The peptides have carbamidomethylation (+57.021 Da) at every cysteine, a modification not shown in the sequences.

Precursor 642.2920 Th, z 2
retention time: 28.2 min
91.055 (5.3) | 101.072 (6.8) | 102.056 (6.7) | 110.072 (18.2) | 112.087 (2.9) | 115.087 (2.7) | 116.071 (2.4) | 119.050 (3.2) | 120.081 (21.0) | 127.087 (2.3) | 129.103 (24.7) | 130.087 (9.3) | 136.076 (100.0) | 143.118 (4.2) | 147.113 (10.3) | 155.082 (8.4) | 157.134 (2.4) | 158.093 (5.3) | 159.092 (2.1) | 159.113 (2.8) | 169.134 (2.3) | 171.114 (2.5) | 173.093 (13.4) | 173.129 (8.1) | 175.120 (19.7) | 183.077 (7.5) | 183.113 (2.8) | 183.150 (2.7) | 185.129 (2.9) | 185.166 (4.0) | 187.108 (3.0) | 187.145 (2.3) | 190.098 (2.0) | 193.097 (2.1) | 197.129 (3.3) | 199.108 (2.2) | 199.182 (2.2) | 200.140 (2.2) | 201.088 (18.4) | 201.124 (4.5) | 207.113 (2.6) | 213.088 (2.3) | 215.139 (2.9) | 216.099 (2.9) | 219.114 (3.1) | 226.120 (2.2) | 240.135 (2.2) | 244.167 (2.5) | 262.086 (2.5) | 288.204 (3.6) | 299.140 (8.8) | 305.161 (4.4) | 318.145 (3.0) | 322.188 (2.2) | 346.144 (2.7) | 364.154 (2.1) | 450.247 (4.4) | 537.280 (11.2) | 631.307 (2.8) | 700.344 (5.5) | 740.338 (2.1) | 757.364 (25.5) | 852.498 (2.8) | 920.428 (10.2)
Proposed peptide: EAYYGYSGAFR
Est. probability: 99%
Modifications: none
Chemical formula: C60H78N14O18
Theoretical neutral mass: 1282.5619 Da
Precursor error: +5.9 ppm
Share of listed intensity explained: 59%
Bond coverage: 8 of 10
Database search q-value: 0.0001
Taxon: Cavia porcellus
Precursor neutral mass: 1282.569 Da
Annotation:
102.056 → a1
112.087 → immonium R-NH3
120.081 → immonium F
136.076 → immonium Y
158.093 → y1-NH3
173.093 → a2
175.120 → y1
183.077 → b2-H2O
201.088 → b2
216.099 → int(SGA)
219.114 → int(AF)
305.161 → y2-NH3
322.188 → y2
346.144 → b3-H2O
364.154 → b3
450.247 → y4
537.280 → y5
700.344 → y6
740.338 → y7-NH3
757.364 → y7
920.428 → y8

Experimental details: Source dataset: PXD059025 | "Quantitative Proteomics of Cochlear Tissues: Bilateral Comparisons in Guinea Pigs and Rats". Species listed for the study: Rattus norvegicus and Cavia porcellus. enzyme=trypsin. MS instrument: Q Exactive | fragmentation: HCD.